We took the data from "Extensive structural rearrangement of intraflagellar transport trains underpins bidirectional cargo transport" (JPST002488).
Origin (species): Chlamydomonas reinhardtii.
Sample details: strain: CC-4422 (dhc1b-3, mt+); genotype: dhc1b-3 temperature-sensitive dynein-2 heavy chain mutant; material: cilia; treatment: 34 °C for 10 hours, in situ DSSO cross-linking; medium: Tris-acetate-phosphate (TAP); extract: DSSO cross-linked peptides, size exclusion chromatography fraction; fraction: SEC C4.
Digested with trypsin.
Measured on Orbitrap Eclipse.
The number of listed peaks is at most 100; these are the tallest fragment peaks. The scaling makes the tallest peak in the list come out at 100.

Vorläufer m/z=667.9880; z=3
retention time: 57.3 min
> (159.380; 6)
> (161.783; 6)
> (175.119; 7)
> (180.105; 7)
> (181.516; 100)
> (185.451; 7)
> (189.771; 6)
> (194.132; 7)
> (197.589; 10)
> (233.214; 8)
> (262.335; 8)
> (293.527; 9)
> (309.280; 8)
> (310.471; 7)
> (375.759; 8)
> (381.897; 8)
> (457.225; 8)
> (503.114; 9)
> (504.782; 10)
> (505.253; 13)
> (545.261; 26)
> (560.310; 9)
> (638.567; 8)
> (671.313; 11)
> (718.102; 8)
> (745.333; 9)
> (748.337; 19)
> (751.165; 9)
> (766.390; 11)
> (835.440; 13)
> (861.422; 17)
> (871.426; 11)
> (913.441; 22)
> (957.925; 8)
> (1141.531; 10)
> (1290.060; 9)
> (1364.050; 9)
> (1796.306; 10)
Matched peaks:
m/z 175.119: y(1)
m/z 505.253: y(4)
m/z 748.337: y(6)
m/z 861.422: y(7)
m/z 545.261: y(9)^2
m/z 671.313: b(6)
m/z 913.441: b(8)
m/z 457.225: b(8)^2
m/z 1141.531: b(10)
m/z 766.390: b(7)-H2O
Proposed sequence: EGHVFTIEPMINEGSWR (confidence 0.90)
Mods: none
Formula: C89H132N24O27S
Backbone bonds with an ion: 6 of 16
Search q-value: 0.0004
Source protein: Methionine aminopeptidase (CHLRE_06g279750v5, A8J1Z0)
Position in protein: 315-331
Taxon: Chlamydomonas reinhardtii
Stretches of unproven order: E1-T6, I7-E8, P9-M10, N12-E13, G14-W16